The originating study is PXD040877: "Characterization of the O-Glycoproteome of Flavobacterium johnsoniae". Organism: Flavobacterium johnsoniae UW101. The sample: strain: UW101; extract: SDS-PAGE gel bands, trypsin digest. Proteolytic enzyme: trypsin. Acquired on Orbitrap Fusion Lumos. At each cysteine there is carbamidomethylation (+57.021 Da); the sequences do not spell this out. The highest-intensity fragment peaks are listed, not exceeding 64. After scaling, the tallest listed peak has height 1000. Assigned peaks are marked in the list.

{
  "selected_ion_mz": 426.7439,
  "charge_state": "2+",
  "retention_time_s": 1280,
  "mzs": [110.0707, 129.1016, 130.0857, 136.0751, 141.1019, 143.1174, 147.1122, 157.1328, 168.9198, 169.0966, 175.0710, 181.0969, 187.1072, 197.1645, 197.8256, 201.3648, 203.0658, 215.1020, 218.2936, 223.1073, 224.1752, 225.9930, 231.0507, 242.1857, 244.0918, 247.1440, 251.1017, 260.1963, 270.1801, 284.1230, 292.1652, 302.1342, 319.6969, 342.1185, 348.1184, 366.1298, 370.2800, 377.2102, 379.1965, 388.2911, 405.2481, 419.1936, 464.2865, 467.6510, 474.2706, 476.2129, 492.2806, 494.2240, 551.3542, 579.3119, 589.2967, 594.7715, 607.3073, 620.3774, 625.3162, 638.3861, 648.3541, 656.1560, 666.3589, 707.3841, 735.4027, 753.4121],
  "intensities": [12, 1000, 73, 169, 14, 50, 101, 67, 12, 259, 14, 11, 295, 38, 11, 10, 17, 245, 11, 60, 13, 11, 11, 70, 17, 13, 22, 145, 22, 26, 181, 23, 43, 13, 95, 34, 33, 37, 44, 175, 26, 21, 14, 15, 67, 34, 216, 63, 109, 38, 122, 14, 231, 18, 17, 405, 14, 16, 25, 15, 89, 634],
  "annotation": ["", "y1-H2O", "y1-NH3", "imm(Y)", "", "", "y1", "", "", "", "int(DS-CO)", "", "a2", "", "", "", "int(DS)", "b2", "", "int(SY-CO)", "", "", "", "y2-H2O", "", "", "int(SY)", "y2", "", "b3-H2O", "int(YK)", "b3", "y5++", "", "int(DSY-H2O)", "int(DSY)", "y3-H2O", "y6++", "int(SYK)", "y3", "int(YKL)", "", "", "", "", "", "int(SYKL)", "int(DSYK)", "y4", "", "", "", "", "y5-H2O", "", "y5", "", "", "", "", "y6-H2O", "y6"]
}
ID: VDSYKLK
Reliability: 0.99
Other contenders: n/a
Modifications: none | Formula: C39H65N9O12 | Theoretical neutral mass: 851.4753 Da | Share of listed intensity explained: 78% | Source protein: Aldose 1-epimerase (Fjoh_1122, A5FKW4) | Location: 56-62 | Measured neutral mass: 851.473 Da